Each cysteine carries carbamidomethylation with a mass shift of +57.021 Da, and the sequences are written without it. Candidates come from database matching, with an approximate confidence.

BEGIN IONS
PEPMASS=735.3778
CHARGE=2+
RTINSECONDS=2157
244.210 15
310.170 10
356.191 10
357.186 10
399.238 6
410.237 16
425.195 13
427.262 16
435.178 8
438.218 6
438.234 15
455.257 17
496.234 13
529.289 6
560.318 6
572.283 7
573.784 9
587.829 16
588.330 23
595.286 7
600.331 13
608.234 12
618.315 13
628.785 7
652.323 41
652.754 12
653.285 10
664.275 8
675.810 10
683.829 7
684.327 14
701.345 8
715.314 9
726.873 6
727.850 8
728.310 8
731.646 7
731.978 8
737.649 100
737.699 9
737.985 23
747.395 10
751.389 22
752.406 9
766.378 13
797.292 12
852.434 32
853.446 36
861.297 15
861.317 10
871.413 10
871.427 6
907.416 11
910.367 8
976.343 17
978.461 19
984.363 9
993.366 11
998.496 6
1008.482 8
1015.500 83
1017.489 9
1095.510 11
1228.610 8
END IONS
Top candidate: LGANVYTVGVADYK
ID confidence: secure, 99%
Competing matches: none
Modifications: none | Formula: C67H104N16O21 | Monoisotopic mass: 1468.7562 Da | Mass error: -10.3 ppm | Share of listed intensity explained: 33% | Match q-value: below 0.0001 | Measured neutral mass: 1468.741 Da
Fragment assignments:
- y2, 310.170
- b4, 356.191
- y3, 425.195
- a5, 427.262
- b5-NH3, 438.234
- b5, 455.257
- y4, 496.234
- b6, 618.315
- y6, 652.323
- b7-H2O, 701.345
- p-NH3 2+, 726.873
- y7, 751.389
- y8, 852.434
- y9, 1015.500
- y11, 1228.610

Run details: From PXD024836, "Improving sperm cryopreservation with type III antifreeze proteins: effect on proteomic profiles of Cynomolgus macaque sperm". Sample details: organism: Macaca fascicularis; material: sperm. Digestion was done with trypsin. Instrument: timsTOF Pro.